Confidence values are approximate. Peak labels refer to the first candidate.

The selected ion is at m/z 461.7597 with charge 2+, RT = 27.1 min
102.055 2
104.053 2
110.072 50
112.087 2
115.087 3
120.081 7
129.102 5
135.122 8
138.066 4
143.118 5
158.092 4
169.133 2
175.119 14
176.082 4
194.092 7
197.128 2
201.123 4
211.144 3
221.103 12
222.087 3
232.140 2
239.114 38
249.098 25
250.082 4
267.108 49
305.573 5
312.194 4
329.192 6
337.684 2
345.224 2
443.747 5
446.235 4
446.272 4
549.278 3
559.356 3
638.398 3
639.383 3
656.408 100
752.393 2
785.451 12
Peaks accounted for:
- 102.055: Imm-E
- 110.072: Imm-H
- 112.087: Imm-R-NH3
- 158.092: y1-NH3
- 175.119: y1
- 211.144: internal-PL
- 232.140: y2
- 239.114: a2
- 249.098: b2-H2O
- 267.108: b2
- 312.194: internal-PLT
- 345.224: y3
- 446.272: y4
- 559.356: y5
- 638.398: y6-H2O
- 639.383: y6-NH3
- 656.408: y6
- 785.451: y7
Top hit: HEPLTLGR
ID confidence: 99%
Mods: none
Elemental formula: C40H67N13O12
Calculated monoisotopic mass: 921.5032 Da
Precursor error: +1.8 ppm
Cleavages seen: 7 of 7
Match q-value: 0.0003
Measured neutral mass: 921.505 Da
Order taken from the database: none

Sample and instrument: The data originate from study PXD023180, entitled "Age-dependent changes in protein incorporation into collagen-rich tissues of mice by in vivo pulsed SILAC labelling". The origin of the sample is Mus musculus. Sample conditions: treatment: pulsed SILAC heavy lysine diet. The protease used was trypsin. Fragmentation: HCD.